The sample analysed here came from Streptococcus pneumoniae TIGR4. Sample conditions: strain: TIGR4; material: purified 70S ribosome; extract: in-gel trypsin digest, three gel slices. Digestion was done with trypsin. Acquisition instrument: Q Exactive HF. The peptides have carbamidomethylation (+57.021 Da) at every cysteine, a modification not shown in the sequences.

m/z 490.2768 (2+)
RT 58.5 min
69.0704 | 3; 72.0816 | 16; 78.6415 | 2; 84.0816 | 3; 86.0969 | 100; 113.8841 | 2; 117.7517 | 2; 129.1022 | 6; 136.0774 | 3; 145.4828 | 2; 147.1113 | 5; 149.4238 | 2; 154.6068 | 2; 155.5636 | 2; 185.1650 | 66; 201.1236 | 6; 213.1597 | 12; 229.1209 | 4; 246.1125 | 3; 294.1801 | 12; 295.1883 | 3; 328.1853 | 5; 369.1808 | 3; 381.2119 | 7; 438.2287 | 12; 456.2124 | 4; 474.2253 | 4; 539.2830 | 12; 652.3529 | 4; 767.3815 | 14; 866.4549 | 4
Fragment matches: 147.1113 y1 +K, 294.1801 y2 +F, 381.2119 y3 +S, 438.2287 y4 +G, 539.2830 y5 +T, 767.3815 y7 +DL, 866.4549 y8 +V, 213.1597 b2 +IV, 328.1853 b3 +D, 129.1022 y1-H2O, 185.1650 a2, 72.0816 V immonium, 84.0816 K-NH3 immonium, 86.0969 L/I immonium
Hits:
  IVDLTGSFK	99%
Modifications: none; Molecular formula: C45H74N10O14; Matched intensity: 84%; Bond coverage: 8 of 8; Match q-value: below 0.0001; Measured neutral mass: 978.539 Da